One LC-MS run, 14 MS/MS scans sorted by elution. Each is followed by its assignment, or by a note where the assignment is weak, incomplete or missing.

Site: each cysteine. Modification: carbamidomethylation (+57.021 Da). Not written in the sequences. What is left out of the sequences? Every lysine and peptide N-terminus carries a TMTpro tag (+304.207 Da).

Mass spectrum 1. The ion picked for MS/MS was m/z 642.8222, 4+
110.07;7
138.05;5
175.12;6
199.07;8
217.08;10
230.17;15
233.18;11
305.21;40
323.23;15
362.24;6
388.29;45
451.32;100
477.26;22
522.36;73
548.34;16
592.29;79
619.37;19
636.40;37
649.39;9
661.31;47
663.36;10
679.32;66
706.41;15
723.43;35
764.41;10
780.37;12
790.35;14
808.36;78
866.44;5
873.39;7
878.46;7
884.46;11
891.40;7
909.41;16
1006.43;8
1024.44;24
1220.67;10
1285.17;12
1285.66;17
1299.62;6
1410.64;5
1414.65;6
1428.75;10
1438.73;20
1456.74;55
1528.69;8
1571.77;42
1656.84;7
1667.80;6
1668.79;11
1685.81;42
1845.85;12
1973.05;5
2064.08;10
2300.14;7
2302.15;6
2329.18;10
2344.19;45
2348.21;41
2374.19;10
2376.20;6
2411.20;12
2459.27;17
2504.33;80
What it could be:
- GDDSETDKN(deam)NCSNAK [0.55]
- GDDSETDKNN(deam)CSNAK [0.40]
Localization is not certain.
Peak annotations, assuming the first: y(1) = 451.32, y(2) = 522.36, y(3) = 636.40, y(4) = 723.43, b(1) = 362.24, b(2) = 477.26, b(3) = 592.29, b(4) = 679.32, b(5) = 808.36, b(6) = 909.41, b(7) = 1024.44, b(8) = 1456.74, b(9) = 1571.77, b(10) = 1685.81, b(11) = 1845.85, y(3)-17 = 619.37, y(4)-17 = 706.41, y(5)-17 = 866.44, y(8)-17^2+ = 764.41, b(4)-18 = 661.31, b(5)-18 = 790.35, b(6)-18 = 891.40, b(7)-18 = 1006.43, b(8)-18 = 1438.73, b(10)-18 = 1667.80, b(10)-17 = 1668.79, a(5) = 780.37, a(8) = 1428.75, internal SE-18 = 199.07, internal SE = 217.08, internal DK = 548.34, internal TDK = 649.39, internal DKN(deam) = 663.36, intact tag = 305.21

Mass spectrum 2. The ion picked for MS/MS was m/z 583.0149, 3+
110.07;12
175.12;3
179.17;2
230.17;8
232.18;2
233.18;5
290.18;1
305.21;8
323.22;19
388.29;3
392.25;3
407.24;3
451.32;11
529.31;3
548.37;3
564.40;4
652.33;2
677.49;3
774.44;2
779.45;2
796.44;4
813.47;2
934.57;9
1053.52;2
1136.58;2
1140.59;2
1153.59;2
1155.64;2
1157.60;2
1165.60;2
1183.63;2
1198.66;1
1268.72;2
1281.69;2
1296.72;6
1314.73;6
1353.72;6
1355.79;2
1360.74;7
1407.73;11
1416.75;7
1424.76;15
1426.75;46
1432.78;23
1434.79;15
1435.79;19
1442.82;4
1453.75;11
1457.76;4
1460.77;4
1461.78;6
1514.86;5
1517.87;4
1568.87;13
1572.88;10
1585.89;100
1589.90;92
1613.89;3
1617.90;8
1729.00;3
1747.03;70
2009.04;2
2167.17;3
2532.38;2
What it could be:
- SHQRPCLLK [0.90]
Molecular formula: C64[13C]14H133N19[15N]4O19S
Backbone bonds with an ion: 6 of 8
Stretches of unproven order: Q3-R4, P5-C6
Peak annotations: y(1) = 451.32, y(2) = 564.40, y(3) = 677.49, y(5) = 934.57, y(8) = 1355.79, b(1) = 392.25, b(2) = 529.31, b(4) = 813.47, b(4)^2+ = 407.24, b(7) = 1183.63, b(8) = 1296.72, b(4)-17 = 796.44, b(6)-17 = 1053.52, a(7) = 1155.64, a(8) = 1268.72, precursor = 1747.03, immonium H = 110.07, intact tag = 305.21

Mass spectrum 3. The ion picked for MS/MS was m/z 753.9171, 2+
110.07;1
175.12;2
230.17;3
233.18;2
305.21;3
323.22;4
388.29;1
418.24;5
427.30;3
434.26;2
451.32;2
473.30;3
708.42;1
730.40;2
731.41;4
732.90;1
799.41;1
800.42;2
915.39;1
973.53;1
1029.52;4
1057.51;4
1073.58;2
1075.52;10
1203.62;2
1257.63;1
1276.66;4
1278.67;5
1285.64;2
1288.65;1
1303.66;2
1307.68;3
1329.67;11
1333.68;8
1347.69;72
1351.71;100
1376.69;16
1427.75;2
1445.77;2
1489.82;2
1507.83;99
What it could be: no reliable match

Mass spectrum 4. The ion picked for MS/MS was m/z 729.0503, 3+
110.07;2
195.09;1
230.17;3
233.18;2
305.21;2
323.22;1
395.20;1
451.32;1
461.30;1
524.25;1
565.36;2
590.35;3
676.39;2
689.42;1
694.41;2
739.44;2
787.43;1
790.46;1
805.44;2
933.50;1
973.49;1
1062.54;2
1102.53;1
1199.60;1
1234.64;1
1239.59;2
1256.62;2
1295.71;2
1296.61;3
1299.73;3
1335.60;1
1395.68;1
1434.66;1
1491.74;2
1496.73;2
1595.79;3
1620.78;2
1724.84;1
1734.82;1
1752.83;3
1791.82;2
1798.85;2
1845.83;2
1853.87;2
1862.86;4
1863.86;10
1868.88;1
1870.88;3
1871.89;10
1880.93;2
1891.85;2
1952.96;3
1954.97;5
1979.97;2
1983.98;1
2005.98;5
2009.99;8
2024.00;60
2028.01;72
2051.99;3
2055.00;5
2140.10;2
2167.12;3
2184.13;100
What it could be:
- GVEVTVGHEQEEGGK with a sodium ion in place of a proton (+21.982 Da) (unlocalised) [0.40]
Peak annotations: y(1) = 451.32, y(3) = 565.36, y(4) = 694.41, y(7) = 1102.53, y(8) = 1239.59, y(9) = 1296.61, y(10) = 1395.68, y(11) = 1496.73, y(12) = 1595.79, y(13) = 1724.84, b(2) = 461.30, b(3) = 590.35, b(4) = 689.42, b(5) = 790.46, b(9) = 1234.64, b(11) = 1491.74, b(12) = 1620.78, b(14) = 1734.82, y(4)-18 = 676.39, y(5)-18 = 805.44, y(6)-18 = 933.50, immonium H = 110.07, intact tag = 305.21

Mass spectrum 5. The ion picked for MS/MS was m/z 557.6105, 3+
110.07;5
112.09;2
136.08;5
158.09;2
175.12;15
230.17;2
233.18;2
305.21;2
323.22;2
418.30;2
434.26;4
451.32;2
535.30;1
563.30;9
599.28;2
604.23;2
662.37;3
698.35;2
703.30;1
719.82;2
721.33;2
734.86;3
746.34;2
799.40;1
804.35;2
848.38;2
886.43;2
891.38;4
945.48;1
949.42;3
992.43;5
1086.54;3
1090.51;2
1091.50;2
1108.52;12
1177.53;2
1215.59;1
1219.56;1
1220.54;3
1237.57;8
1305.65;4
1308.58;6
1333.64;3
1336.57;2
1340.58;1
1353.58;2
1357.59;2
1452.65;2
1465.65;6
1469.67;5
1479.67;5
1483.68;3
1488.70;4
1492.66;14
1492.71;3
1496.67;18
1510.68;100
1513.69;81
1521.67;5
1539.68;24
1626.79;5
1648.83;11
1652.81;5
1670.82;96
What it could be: unassigned

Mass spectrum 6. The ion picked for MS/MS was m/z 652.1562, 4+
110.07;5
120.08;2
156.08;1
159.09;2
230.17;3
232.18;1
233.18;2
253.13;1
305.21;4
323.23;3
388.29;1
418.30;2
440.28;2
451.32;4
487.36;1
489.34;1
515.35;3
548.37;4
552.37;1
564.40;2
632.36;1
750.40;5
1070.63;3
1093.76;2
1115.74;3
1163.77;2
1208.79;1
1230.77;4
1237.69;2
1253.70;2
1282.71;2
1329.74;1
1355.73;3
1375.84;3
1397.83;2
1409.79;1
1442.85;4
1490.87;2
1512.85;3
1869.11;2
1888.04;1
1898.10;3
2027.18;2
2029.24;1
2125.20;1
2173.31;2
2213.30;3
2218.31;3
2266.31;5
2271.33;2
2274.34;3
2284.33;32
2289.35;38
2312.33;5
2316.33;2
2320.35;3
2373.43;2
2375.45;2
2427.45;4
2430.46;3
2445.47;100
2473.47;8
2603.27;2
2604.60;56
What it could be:
- LAIKEPDDKIPK with a sodium ion in place of a proton (+21.982 Da) (unlocalised) [0.40]
Peak annotations: y(1) = 451.32, y(2) = 548.37, y(4) = 1093.76, y(5) = 1230.77, y(7) = 1442.85, b(1) = 418.30, b(2) = 489.34, b(5) = 1163.77, b(7) = 1375.84, b(8) = 1512.85, intact tag = 305.21

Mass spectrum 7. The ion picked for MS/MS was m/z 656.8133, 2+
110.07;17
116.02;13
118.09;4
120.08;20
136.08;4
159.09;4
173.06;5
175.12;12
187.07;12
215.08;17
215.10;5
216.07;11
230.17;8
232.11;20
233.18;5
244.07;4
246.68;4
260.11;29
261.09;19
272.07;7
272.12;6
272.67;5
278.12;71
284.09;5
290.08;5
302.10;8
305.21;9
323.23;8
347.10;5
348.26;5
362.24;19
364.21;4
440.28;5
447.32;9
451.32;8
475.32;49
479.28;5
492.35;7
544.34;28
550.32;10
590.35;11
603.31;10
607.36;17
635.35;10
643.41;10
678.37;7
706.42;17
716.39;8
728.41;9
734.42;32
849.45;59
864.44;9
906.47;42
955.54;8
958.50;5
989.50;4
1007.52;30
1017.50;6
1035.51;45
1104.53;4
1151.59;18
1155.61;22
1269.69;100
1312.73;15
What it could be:
- GLCVDGECV [0.99]
Molecular formula: C47[13C]7H90N12[15N]2O19S2
Backbone bonds with an ion: 8 of 8
Stretches of unproven order: none
Peak annotations: y(1) = 118.09, y(2) = 278.12, b(1) = 362.24, b(2) = 475.32, b(3) = 635.35, b(4) = 734.42, b(5) = 849.45, b(6) = 906.47, b(7) = 1035.51, y(2)-18 = 260.11, b(7)-18 = 1017.50, a(2) = 447.32, a(3) = 607.36, a(4) = 706.42, a(7) = 1007.52, internal VDG = 272.12, internal DGE-18 = 284.09, internal DGE = 302.10, internal GEC = 347.10, intact tag = 305.21

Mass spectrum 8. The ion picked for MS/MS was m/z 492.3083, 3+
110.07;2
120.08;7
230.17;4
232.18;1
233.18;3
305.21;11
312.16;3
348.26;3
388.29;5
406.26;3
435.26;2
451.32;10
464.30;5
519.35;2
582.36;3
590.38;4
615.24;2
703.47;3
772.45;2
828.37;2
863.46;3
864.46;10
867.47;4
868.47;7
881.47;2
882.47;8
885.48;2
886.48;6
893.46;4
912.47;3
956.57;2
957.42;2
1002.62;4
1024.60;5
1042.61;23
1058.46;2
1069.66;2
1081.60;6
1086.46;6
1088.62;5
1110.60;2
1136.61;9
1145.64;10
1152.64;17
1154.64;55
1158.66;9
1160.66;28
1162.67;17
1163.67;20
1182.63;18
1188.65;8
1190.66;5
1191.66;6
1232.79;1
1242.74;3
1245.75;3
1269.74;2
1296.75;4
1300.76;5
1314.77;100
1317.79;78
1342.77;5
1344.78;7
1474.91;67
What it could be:
- TLAILADK with a sodium ion in place of a proton (+21.982 Da); the site is not settled [0.40]
Peak annotations: y(1) = 451.32, y(4) = 772.45, y(6) = 956.57, y(7) = 1069.66, b(1) = 406.26, b(2) = 519.35, b(3) = 590.38, b(4) = 703.47, b(7) = 1024.60, precursor = 1474.91, intact tag = 305.21

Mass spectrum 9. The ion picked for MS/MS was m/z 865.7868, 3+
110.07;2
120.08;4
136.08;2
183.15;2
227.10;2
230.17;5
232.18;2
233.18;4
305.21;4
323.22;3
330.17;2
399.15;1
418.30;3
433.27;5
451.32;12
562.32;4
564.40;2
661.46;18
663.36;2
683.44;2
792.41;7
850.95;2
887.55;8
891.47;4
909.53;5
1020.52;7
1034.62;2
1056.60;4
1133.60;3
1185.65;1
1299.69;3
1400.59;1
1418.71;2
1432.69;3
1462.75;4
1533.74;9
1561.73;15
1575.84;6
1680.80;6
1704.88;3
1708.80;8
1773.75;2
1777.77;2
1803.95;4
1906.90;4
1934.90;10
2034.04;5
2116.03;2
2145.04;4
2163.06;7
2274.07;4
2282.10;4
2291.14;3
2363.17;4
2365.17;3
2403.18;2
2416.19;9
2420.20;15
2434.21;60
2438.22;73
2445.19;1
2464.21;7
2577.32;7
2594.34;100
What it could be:
- QETEVELYNEFPEPIK and a sodium ion in place of a proton (+21.982 Da), position not fixed by the fragments [0.90]
Peak annotations: y(1) = 451.32, y(2) = 564.40, y(3) = 661.46, y(5) = 887.55, y(6) = 1034.62, y(7) = 1185.65, y(8) = 1299.69, y(9) = 1462.75, y(10) = 1575.84, y(11) = 1704.88, y(12) = 1803.95, y(14) = 2034.04, y(15) = 2163.06, b(1) = 433.27, b(2) = 562.32, b(3) = 663.36, b(4) = 792.41, b(5) = 891.47, b(6) = 1020.52, b(7) = 1133.60, b(10) = 1561.73, b(11) = 1708.80, b(13) = 1934.90, b(15) = 2145.04, a(10) = 1533.74, a(11) = 1680.80, a(13) = 1906.90, internal TEV = 330.17, immonium F = 120.08, immonium Y = 136.08, intact tag = 305.21

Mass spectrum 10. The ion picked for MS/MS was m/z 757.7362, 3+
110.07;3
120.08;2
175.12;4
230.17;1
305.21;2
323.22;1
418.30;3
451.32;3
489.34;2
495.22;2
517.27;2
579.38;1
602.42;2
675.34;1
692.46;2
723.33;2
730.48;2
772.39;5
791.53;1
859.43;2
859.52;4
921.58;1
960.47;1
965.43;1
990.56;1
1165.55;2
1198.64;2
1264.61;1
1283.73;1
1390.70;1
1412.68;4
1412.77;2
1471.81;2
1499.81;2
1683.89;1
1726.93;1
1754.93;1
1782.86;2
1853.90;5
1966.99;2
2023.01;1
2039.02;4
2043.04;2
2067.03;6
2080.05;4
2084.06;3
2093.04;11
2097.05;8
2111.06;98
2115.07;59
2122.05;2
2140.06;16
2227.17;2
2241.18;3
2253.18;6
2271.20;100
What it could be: no reliable match

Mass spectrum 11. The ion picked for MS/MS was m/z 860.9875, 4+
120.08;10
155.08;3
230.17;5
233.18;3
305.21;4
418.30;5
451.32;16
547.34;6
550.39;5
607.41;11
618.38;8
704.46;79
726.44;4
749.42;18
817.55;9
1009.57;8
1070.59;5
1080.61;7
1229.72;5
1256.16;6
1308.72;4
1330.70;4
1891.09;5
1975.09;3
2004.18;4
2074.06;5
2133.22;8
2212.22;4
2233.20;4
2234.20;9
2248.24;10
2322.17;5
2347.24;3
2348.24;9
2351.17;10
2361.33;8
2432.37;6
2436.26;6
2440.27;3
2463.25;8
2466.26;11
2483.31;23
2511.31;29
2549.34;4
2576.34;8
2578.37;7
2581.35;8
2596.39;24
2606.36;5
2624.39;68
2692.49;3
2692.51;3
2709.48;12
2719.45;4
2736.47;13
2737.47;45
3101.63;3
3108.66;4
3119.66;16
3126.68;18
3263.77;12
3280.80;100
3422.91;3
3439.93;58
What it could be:
- LEAMLFAIDEINKDNYLLPGVK + a sodium ion in place of a proton (+21.982 Da) (site open) [0.90]
Peak annotations: y(1) = 451.32, y(2) = 550.39, y(3) = 607.41, y(4) = 704.46, y(5) = 817.55, y(11) = 1891.09, y(12) = 2004.18, y(13) = 2133.22, y(14) = 2248.24, y(15) = 2361.33, y(16) = 2432.37, y(18) = 2692.51, b(1) = 418.30, b(2) = 547.34, b(3) = 618.38, b(4) = 749.42, b(6) = 1009.57, b(7) = 1080.61, b(9) = 1308.72, b(14) = 2234.20, b(15) = 2348.24, b(16) = 2511.31, b(16)^2+ = 1256.16, b(17) = 2624.39, b(18) = 2737.47, b(17)-18 = 2606.36, b(18)-18 = 2719.45, a(16) = 2483.31, a(17) = 2596.39, a(18) = 2709.48, internal PG = 155.08, immonium F = 120.08, intact tag = 305.21

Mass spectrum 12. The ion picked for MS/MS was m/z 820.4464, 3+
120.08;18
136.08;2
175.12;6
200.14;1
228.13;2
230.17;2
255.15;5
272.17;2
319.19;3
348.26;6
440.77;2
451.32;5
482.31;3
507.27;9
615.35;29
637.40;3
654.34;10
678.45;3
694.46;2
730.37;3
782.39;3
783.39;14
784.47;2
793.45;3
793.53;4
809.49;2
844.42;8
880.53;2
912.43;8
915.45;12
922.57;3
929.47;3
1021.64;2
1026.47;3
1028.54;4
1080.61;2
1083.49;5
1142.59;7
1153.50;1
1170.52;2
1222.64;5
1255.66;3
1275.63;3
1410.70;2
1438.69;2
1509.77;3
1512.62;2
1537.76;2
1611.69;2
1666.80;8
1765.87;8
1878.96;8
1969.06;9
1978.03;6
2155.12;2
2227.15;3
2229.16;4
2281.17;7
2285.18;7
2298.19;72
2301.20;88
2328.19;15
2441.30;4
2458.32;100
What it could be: not identified

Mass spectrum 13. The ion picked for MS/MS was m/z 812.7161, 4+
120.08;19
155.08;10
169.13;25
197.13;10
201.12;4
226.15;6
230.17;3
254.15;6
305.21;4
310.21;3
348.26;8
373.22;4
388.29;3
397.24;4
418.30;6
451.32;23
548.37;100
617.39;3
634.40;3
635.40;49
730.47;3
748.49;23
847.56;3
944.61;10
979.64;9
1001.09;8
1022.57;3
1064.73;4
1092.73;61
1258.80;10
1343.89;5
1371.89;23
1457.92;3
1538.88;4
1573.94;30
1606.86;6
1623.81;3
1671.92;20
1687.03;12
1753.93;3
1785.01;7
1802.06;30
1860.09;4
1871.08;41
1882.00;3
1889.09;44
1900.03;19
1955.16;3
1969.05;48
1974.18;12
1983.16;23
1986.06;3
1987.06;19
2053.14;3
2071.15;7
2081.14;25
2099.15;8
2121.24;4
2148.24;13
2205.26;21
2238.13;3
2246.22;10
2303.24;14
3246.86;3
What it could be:
- IEKLPS(ph)ISDLDSIFGPVLSPK [0.90]
- IEKLPSIS(ph)DLDSIFGPVLSPK [0.10]
Localization is not certain.
Molecular formula: C128[13C]21H247N26[15N]6O44P
Backbone bonds with an ion: 13 of 20
Stretches of unproven order: E2-K3, P5-D9, I13-G15
Peak annotations, assuming the first: y(1) = 451.32, y(2) = 548.37, y(3) = 635.40, y(4) = 748.49, y(5) = 847.56, y(6) = 944.61, b(1) = 418.30, b(3) = 979.64, b(4) = 1092.73, b(9) = 1671.92, b(10) = 1785.01, b(11) = 1900.03, b(12) = 1987.06, y(3)-18 = 617.39, y(4)-18 = 730.47, b(6)-98 = 1258.80, b(7)-98 = 1371.89, b(8)-18 = 1538.88, b(9)-98 = 1573.94, b(10)-98 = 1687.03, b(11)-98 = 1802.06, b(12)-98 = 1889.09, b(12)-18 = 1969.05, a(4) = 1064.73, internal GP = 155.08, internal PV-28 = 169.13, internal PV = 197.13, internal IS = 201.12, internal GPV = 254.15, internal PVL = 310.21, internal PVLS = 397.24, immonium F = 120.08, intact tag = 305.21

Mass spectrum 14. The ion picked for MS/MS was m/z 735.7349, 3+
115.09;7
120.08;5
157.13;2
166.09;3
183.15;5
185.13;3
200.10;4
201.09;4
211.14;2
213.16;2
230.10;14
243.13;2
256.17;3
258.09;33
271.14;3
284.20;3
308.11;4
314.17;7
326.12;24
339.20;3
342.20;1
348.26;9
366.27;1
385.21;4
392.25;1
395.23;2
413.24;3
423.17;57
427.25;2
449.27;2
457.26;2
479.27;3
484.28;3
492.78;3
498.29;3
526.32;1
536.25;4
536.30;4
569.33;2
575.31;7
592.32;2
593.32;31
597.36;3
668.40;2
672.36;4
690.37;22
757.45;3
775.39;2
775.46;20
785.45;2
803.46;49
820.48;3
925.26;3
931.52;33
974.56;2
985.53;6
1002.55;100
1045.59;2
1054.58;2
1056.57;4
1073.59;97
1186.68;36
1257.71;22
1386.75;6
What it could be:
- SGSGPIQAALAELVALPCF [0.99]
Molecular formula: C93[13C]7H162N22[15N]2O29S
Backbone bonds with an ion: 16 of 18
Stretches of unproven order: L13-A15
Peak annotations: y(1) = 166.09, y(2) = 326.12, y(3) = 423.17, y(4) = 536.25, b(1) = 392.25, b(2) = 449.27, b(3) = 536.30, b(4) = 593.32, b(5) = 690.37, b(6) = 803.46, b(7) = 931.52, b(8) = 1002.55, b(9) = 1073.59, b(10) = 1186.68, b(11) = 1257.71, b(12) = 1386.75, y(2)-18 = 308.11, b(4)-18 = 575.31, b(5)-18 = 672.36, b(6)-18 = 785.45, b(8)-17 = 985.53, b(9)-17 = 1056.57, a(6) = 775.46, a(8) = 974.56, a(9) = 1045.59, internal AL-28 = 157.13, internal PI-28 = 183.15, internal AL = 185.13, internal QA = 200.10, internal AE = 201.09, internal PI = 211.14, internal LV = 213.16, internal PC-28 = 230.10, internal EL = 243.13, internal AAL = 256.17, internal PC = 258.09, internal QAA = 271.14, internal LVA = 284.20, internal LAE = 314.17, internal PIQ = 339.20, internal ELV = 342.20, internal ALAE = 385.21, internal AELV = 413.24, internal LAEL = 427.25, immonium F = 120.08

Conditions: Material from Rattus norvegicus was analysed. Experimental condition: material: hippocampus; time: aged (70 weeks old at start); tmt mix: ethanol gavage and water gavage rats; fraction: 14. For digestion, trypsin was used. Data were collected on Q Exactive HF.